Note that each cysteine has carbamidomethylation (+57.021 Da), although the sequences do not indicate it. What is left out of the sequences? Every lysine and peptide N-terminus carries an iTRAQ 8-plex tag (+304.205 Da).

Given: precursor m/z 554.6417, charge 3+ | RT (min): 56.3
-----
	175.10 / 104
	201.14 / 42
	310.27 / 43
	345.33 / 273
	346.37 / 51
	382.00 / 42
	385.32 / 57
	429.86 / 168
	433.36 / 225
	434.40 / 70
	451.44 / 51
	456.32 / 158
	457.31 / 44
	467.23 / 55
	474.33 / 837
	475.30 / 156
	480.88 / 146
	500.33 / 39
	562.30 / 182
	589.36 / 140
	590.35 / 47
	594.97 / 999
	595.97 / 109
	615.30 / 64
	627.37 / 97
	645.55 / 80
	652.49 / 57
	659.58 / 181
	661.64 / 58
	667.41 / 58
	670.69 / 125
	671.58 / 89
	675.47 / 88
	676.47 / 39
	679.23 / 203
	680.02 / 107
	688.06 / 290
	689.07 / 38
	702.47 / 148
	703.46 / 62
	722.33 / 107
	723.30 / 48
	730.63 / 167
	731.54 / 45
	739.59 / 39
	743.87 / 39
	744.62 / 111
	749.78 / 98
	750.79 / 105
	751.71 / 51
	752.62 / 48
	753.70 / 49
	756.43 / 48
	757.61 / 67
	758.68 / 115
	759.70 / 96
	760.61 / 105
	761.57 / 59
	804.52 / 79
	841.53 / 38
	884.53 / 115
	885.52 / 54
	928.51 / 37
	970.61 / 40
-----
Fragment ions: y1 (175.10); y3 (345.33); y7^2+ (429.86); b1 (433.36); b1 iso1 (434.40); y4-H2O (456.32); y4 (474.33); y4 iso1 (475.30); b5^2+ (480.88); b2 (562.30); y5 (589.36); y5 iso1 (590.35); b7^2+ (594.97); y10^2+ (615.30); b8^2+ (659.58); b3 (675.47); b3 iso1 (676.47); b9^2+ (688.06); y6 (702.47); y6 iso1 (703.46); b10^2+ (744.62); b4 (804.52); y7-NH3 (841.53)
Putative peptide: QELERLDEGLR [0.99]
Modified residues: only the fixed ones | Theoretical neutral mass: 1660.9051 Da | Error: -1.1 ppm | Intensity explained: 61% | Backbone bonds with an ion: 10 of 10 | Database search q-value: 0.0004 | Precursor neutral mass: 1660.903 Da

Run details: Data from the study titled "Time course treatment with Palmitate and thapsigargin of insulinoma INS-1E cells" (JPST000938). The sample under study is from Rattus rattus. Conditions of this sample: material: INS-1E insulinoma cells; strain: INS-1E. The proteins were cleaved with trypsin. Mass spectrometer LTQ Orbitrap Velos, fragmentation CID. Fragment m/z values are accurate only to about 0.5.